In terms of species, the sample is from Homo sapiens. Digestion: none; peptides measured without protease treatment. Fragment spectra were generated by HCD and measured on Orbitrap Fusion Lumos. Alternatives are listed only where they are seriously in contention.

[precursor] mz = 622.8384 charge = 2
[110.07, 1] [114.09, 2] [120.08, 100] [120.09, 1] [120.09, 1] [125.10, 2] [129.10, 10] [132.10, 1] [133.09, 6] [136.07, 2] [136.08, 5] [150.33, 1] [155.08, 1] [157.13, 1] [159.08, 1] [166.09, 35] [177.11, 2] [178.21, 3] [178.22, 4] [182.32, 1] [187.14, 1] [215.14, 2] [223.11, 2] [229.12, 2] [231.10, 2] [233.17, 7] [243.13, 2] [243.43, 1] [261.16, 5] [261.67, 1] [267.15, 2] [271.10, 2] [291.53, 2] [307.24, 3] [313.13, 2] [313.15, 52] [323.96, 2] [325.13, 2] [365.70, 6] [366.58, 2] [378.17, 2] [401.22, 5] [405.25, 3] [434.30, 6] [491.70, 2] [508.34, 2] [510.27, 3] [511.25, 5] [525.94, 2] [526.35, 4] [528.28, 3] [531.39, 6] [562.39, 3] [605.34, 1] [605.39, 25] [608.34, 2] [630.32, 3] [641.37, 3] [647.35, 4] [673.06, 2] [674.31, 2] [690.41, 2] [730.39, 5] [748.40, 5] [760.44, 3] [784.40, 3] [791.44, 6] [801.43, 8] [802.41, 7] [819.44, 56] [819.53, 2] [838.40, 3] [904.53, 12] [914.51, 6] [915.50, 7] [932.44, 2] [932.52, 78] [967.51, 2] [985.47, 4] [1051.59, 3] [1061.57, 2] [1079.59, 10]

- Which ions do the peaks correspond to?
  imm(F) = 120.08, imm(Y) = 136.08, y1 = 166.09, internal IF-CO = 233.17, internal IF = 261.16, y2 = 313.15, b7-H2O^2 = 365.70, b8-H2O^2 = 401.22, b3 = 405.25, b6-NH3 = 630.32, b6 = 647.35, b7-H2O = 730.39, b7 = 748.40, a8 = 791.44, b8-H2O = 801.43, b8-NH3 = 802.41, b8 = 819.44, a9 = 904.53, b9-H2O = 914.51, b9-NH3 = 915.50, b9 = 932.52, a10 = 1051.59, b10-H2O = 1061.57, b10 = 1079.59

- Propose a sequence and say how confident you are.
  KYLGNATAIFF
How sure: very high

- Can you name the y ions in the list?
  y1 and y2.

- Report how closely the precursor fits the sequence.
  The deviation from the calculated m/z of 622.8373 is +1.7 ppm.

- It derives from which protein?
  Alpha-1-antitrypsin (SERPINA1, P01009), residues 267 to 277.

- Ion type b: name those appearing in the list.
  b3, b6, b7, b8, b9 and b10.